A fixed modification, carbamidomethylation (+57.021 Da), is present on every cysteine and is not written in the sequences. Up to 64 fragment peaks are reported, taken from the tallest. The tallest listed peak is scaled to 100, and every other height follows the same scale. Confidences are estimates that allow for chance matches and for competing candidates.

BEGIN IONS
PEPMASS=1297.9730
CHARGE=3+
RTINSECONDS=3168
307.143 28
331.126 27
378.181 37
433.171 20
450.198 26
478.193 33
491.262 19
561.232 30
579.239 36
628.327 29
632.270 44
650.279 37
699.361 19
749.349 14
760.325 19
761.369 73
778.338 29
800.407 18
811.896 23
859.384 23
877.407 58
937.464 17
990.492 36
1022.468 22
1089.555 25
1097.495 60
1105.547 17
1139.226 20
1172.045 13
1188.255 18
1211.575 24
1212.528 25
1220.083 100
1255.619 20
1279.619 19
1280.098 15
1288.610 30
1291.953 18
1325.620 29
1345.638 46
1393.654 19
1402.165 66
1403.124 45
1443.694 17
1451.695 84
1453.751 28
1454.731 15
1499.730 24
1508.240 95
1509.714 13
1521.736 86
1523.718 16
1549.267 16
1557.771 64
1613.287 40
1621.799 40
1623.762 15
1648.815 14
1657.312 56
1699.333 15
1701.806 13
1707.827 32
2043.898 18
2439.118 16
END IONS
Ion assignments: 307.143 -> y2 +CK; 378.181 -> y3 +A; 491.262 -> y4 +I; 628.327 -> y5 +H; 699.361 -> y6 +A; 800.407 -> y7 +T; 937.464 -> y8 +H; 1097.495 -> y9 +C; 1212.528 -> y10 +D; 1325.620 -> y11 +L; 1521.736 -> y13 +PV; 761.369 -> y13^2+; 811.896 -> y14^2+ +T; 2043.898 -> y18; 1022.468 -> y18^2+; 2439.118 -> y22; 1220.083 -> y22^2+; 1288.610 -> y23^2+ +H; 1345.638 -> y24^2+ +N; 1402.165 -> y25^2+ +L; 1451.695 -> y26^2+ +V; 1508.240 -> y27^2+ +I; 1557.771 -> y28^2+ +V; 1621.799 -> y29^2+ +Q; 1657.312 -> y30^2+ +A; 1707.827 -> y31^2+ +T; 331.126 -> b4; 478.193 -> b5 +F; 579.239 -> b6 +T; 650.279 -> b7 +A; 778.338 -> b8 +Q; 877.407 -> b9 +V; 990.492 -> b10 +I; 1089.555 -> b11 +V; 1453.751 -> b14 +LNH; 1211.575 -> y22-NH3^2+; 1279.619 -> y23-H2O^2+; 1280.098 -> y23-NH3^2+; 1393.654 -> y25-NH3^2+; 1499.730 -> y27-NH3^2+; 1549.267 -> y28-NH3^2+; 1613.287 -> y29-NH3^2+; 1648.815 -> y30-NH3^2+; 1699.333 -> y31-NH3^2+; 561.232 -> b6-H2O; 632.270 -> b7-H2O; 760.325 -> b8-H2O; 859.384 -> b9-H2O; 1623.762 -> b31-H2O^2+; 450.198 -> a5; 1291.953 -> p-H2O^3+
Likeliest peptide: GASDFTAQVIVLNHPGQISNGYTPVLDCHTAHIACK (secure)
Monoisotopic mass: 3890.8832 Da
Mass error: +3.6 ppm
Bonds covered: 24 of 35
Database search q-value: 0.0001
Taxon: Psylliodes chrysocephalus
Order taken from the database: G1-D4, P15-I18, S19-Y22, P24-V25, C35-K36

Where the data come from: Sample species: Psylliodes chrysocephalus. Sample conditions: material: whole body, adult females (pool of 4). The protease here was trypsin. The measurements used Q Exactive as the mass spectrometer and HCD for fragmentation.